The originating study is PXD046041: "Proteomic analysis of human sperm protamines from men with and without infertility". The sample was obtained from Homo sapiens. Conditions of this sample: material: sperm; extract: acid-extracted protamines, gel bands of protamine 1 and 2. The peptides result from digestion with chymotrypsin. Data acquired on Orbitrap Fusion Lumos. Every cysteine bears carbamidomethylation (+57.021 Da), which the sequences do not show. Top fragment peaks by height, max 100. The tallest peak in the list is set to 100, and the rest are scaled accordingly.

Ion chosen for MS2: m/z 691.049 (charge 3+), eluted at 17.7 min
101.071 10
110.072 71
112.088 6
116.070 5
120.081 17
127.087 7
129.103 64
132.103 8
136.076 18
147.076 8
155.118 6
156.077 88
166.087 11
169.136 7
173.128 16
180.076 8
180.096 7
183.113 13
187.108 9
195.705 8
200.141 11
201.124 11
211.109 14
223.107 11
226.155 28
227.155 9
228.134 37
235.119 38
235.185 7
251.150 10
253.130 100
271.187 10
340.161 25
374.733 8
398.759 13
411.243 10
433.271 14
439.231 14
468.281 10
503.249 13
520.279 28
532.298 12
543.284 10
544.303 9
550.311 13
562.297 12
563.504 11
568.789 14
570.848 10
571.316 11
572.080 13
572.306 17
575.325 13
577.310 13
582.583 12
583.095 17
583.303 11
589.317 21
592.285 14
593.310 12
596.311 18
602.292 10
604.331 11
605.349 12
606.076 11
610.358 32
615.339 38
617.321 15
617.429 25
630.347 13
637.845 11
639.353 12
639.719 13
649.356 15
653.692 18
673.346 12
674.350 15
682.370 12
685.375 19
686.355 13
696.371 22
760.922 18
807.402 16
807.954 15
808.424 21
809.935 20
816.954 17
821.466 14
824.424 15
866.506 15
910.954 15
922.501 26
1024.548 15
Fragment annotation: 156.077 y1 +H | 253.130 y2 +P | 340.161 y3 +S | 439.231 y4 +V | 639.353 y6 +SI | 696.371 y7 +G | 824.424 y8 +Q | 1024.548 y10 +SI | 637.845 y12(2+) +IH | 809.935 y15(2+) +KES | 922.501 y17(2+) +PK | 615.339 y17(3+) | 228.134 b2 +IN | 816.954 b15(2+) | 866.506 b16(2+) +V | 235.119 y2-18 | 807.402 y8-17 | 572.306 y11-18(2+) | 211.109 b2-17 | 807.954 b15-18(2+) | 200.141 a2 | 685.375 p-17(3+) | 101.071 Imm-Q | 110.072 Imm-H
Match: INPKKESIHSIQGSIVSPH
Certainty: 0.99
Next best: nothing close
PTMs: none
Bond coverage: 11 of 18
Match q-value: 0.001
Source protein: Cilia- and flagella-associated protein 276 (CFAP276, Q5T5A4)
Position in protein: 132-150
Neutral mass: 2070.125 Da
Peptide ends: one end was not made by the enzyme
Order taken from the database: I1-N2, P3-K4, K5-S7, I8-H9, S10-I11, S14-I15